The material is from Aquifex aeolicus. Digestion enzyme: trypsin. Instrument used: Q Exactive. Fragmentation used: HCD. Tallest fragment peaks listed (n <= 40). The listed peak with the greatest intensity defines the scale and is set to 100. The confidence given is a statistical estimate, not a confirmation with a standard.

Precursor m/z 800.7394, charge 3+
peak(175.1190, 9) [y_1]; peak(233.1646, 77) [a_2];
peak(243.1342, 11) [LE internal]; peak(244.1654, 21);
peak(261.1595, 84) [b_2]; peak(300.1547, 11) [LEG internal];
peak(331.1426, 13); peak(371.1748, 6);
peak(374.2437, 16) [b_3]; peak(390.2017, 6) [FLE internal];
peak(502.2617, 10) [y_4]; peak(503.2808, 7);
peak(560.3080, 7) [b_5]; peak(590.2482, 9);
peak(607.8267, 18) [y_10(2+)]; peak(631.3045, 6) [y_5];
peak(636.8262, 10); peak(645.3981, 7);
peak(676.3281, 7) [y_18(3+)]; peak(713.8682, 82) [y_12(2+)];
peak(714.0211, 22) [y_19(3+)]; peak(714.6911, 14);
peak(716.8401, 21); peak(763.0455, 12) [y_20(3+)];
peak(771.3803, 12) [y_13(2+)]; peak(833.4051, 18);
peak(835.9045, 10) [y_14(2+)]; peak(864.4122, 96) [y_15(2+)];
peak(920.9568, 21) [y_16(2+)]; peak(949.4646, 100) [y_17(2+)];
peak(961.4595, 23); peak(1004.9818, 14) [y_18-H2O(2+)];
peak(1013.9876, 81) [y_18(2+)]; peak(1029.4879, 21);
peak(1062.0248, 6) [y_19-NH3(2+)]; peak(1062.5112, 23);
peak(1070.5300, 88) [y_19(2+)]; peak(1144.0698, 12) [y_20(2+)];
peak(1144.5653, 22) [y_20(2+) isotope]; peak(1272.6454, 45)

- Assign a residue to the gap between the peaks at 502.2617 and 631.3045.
  Measured gap 129.0428 versus residue mass 129.0426: a match to glutamate (E).

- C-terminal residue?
  It is arginine (R).

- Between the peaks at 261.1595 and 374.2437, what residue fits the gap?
  gap=113.0842; residue=leucine or isoleucine (L/I); residue mass=113.0841

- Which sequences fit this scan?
    LFLEGIGEDPDREGLKETPER, probability 99%